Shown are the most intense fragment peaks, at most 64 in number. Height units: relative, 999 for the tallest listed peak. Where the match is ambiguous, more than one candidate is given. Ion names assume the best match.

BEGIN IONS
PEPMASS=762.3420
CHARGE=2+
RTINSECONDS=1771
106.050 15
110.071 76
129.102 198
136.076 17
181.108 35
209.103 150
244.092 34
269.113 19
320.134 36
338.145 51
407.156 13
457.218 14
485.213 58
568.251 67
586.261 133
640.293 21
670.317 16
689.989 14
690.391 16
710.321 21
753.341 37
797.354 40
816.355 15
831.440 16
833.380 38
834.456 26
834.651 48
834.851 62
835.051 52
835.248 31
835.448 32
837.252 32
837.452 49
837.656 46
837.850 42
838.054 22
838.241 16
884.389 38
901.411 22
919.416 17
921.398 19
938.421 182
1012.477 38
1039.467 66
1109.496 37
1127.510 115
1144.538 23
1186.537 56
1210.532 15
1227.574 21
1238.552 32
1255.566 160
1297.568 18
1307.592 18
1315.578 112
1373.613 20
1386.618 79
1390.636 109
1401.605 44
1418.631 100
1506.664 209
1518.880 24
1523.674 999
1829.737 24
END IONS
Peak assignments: 106.050 y1 +S, 269.113 y2 +Y, 640.293 y5 +KDQ, 938.421 y8 +PNS, 1039.467 y9 +T, 1186.537 y10 +F, 1315.578 y11 +E, 1386.618 y12 +A, 209.103 b2 +HA, 338.145 b3 +E, 485.213 b4 +F, 586.261 b5 +T, 797.354 b7 +PN, 884.389 b8 +S, 1012.477 b9 +K, 1127.510 b10 +D, 1255.566 b11 +Q, 1418.631 b12 +Y, 921.398 y8-NH3, 1297.568 y11-H2O, 320.134 b3-H2O, 568.251 b5-H2O, 1109.496 b10-H2O, 1238.552 b11-NH3, 1401.605 b12-NH3, 181.108 a2, 457.218 a4, 1227.574 a11, 1390.636 a12, 753.341 precursor-H2O^2, 1523.674 precursor, 244.092 internal DQ, 407.156 internal DQY, 670.317 internal PNSKDQ, 110.071 Imm-H, 136.076 Imm-Y
Proposed sequence: HAEFTPNSKDQYS - high, 99%
Modified residues: none
Molecular formula: C66H94N18O24
Backbone bonds with an ion: 11 of 12
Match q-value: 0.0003
Observed mass: 1522.669 Da
Stretches of unproven order: P6-N7

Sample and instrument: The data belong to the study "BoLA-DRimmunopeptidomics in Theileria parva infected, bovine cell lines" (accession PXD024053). The sample was sourced from Bos taurus. Undigested sample; no protease applied.